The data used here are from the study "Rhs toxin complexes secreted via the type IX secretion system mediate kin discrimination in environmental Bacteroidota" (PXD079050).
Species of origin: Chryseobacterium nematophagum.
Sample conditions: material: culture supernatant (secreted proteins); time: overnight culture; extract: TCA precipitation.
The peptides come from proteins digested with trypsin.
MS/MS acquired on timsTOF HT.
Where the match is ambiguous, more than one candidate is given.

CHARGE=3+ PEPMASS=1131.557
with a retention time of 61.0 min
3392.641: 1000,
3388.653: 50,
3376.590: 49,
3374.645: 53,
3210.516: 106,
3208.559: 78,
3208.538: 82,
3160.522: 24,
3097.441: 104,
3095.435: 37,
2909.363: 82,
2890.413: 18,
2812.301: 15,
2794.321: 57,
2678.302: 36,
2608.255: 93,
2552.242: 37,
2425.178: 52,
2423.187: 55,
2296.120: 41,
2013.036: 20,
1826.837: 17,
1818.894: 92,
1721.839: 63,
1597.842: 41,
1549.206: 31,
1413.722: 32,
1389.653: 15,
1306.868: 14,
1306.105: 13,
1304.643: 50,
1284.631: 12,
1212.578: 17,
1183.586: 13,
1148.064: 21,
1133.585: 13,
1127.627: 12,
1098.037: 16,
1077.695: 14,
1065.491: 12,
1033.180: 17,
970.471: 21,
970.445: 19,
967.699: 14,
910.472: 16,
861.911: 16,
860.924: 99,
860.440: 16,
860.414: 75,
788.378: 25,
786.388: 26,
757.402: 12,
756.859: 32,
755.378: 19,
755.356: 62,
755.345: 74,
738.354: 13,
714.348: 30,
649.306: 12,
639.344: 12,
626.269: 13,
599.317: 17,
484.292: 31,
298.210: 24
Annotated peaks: 649.306: y10^2, 755.345: y12^2 +PD, 860.414: y14^2 +PI, 1818.894: y15 +V, 1148.064: y19^2, 1183.586: y20^2 +A, 2423.187: y21 +G, 2608.255: y23 +GQ, 1304.643: y23^2, 2794.321: y25 +DA, 2909.363: y26 +D, 3095.435: y27 +W, 3208.538: y28 +I, 298.210: b3 +AII, 484.292: b4 +W, 599.317: b5 +D, 714.348: b6 +D, 970.471: b9 +AGQ, 3392.641: precursor, 860.924: y14^2 M+1
Leading candidate: AIIWDDAGQGATFEVVPIPDDMKDEVLEYR - 0.90
Mods: none; Elemental formula: C152H230N36O50S; Calculated mass: 3391.6282 Da; Bond coverage: 13 of 29; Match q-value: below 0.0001; Taxon: Chryseobacterium nematophagum; Residues the ladder does not order: A1-I2, G8-Q9, T12-V15, P17-I18, P19-D20, D21-R30